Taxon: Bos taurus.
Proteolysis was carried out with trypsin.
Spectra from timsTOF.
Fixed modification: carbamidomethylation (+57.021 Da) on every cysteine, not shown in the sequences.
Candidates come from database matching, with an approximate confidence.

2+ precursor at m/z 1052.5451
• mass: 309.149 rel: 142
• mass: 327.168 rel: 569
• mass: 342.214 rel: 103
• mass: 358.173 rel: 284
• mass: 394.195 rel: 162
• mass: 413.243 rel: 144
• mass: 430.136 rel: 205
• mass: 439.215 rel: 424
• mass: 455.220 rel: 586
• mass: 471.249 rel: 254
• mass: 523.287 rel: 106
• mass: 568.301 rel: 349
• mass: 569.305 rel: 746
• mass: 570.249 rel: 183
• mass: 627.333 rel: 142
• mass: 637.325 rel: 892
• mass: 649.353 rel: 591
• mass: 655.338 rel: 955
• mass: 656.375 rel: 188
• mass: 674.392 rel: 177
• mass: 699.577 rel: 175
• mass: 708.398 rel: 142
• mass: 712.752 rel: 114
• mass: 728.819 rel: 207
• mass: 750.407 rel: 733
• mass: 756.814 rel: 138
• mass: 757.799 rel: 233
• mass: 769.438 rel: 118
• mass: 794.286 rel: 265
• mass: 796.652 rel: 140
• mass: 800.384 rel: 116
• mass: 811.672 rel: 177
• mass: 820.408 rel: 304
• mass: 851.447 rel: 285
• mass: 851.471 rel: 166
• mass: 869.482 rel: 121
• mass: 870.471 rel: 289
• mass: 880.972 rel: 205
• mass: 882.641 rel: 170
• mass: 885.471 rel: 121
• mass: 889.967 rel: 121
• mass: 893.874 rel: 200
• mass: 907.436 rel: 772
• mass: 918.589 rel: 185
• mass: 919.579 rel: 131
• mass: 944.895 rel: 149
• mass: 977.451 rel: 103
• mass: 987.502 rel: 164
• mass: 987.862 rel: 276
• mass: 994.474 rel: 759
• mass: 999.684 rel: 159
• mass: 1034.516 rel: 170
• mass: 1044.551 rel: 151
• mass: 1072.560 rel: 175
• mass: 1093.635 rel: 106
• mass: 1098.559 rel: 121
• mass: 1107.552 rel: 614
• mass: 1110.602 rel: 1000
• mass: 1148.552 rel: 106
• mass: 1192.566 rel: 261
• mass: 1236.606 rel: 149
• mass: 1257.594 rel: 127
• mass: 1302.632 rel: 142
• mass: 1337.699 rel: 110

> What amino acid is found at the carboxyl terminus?
K, that is, lysine.

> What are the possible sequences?
(+42.01)-AAAAQLSLTQLSSGNPLYEK - 99%

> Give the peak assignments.
b11 at 1110.602, b7 at 655.338, b7-H2O at 637.325, y8 at 907.436, y9 at 994.474, b8-H2O at 750.407, y10 at 1107.552, y5 at 649.353, b5 at 455.220, b4 at 327.168, y3 at 439.215, b6 at 568.301, y7 at 820.408, y16-NH3 2+ at 880.972, b9-H2O at 851.471, y19-NH3 2+ at 987.502, b4-H2O at 309.149, b9 at 869.482, y9-NH3 at 977.451

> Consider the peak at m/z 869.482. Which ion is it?
The signal at m/z 869.482 is annotated b9: the first 9 residues (AAAAQLSLT), charge 1+.

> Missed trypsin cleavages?
Zero missed sites.